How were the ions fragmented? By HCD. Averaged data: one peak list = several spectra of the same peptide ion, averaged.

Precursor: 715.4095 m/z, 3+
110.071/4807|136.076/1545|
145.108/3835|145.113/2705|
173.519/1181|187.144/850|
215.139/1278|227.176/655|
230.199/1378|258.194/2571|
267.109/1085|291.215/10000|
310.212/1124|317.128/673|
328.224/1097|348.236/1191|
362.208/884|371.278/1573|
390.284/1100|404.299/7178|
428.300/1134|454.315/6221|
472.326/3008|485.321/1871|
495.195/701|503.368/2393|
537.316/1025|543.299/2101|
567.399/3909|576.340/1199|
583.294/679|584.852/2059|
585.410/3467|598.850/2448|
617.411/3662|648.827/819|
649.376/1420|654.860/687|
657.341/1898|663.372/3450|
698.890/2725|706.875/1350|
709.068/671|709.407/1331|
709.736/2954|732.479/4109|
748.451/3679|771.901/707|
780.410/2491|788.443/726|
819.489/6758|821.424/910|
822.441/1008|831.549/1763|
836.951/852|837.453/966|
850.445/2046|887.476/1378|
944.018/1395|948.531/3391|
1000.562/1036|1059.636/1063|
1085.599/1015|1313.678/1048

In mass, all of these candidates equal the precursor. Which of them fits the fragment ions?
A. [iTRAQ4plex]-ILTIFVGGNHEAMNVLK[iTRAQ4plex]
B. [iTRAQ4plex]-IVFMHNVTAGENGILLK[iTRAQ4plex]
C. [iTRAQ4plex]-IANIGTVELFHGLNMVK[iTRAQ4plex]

Answer A: [iTRAQ4plex]-ILTIFVGGNHEAMNVLK[iTRAQ4plex].

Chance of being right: 99%
Assigned peaks: {"y1": 291.22, "y2": 404.30, "y3": 503.37, "y4": 617.41, "y5": 748.45, "y6": 819.49, "y7": 948.53, "y8": 1085.60, "y8^2": 543.30, "y11": 1313.68, "y11^2": 657.34, "y12^2": 706.88, "y13^2": 780.41, "y14^2": 836.95, "y15^2": 887.48, "y16^2": 944.02, "b1": 258.19, "b2": 371.28, "b3": 472.33, "b4": 585.41, "b5": 732.48, "b6": 831.55, "b9": 1059.64, "b10^2": 598.85, "b11^2": 663.37, "b12^2": 698.89, "b14^2": 821.42, "y11-NH3^2": 648.83, "y13-NH3^2": 771.90, "b3-H2O": 454.32, "b4-H2O": 567.40, "b11-NH3^2": 654.86, "a1": 230.20, "precursor-H2O^3": 709.41, "precursor-NH3^3": 709.74, "LT-CO internal": 187.14, "LT internal": 215.14, "HE internal": 267.11, "LTI-H2O internal": 310.21, "AMN internal": 317.13, "LTI internal": 328.22, "TIF internal": 362.21, "Imm-H": 110.07, "intact tag": 145.11, "y14^2 iso1": 837.45}